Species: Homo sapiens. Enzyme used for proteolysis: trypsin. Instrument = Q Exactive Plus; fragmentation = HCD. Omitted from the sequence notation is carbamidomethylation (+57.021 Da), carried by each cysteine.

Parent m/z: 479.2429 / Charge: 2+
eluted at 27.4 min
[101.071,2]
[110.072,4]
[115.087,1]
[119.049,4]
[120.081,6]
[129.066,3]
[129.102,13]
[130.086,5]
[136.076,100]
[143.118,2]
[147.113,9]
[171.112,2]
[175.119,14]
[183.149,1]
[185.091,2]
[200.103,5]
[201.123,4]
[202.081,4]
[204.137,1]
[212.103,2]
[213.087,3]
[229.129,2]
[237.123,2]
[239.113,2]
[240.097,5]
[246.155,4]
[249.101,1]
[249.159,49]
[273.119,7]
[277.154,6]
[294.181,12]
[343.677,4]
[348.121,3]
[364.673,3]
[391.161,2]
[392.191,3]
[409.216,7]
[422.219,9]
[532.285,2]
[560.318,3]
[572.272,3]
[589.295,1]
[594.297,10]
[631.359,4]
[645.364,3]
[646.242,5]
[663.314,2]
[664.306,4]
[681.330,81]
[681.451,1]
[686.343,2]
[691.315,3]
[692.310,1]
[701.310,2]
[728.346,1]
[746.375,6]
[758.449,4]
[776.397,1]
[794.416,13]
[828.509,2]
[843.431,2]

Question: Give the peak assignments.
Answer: {"136.076": "Imm-Y", "681.330": "y6", "249.159": "a2", "175.119": "y1", "794.416": "y7", "594.297": "y5", "273.119": "int. SNA", "409.216": "y3", "277.154": "b2", "202.081": "int. SN", "246.155": "y2", "664.306": "y6-NH3", "201.123": "int. LS", "392.191": "y3-NH3", "663.314": "y6-H2O", "229.129": "y2-NH3", "776.397": "y7-H2O"}

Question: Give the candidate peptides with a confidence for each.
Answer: YLSNAYAR, probability 99%

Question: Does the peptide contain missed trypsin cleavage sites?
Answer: The peptide contains none.

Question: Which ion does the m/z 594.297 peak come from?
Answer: m/z 594.297 is assigned as y5, that is, the last 5 residues (NAYAR), charge 1+.

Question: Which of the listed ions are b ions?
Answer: b2.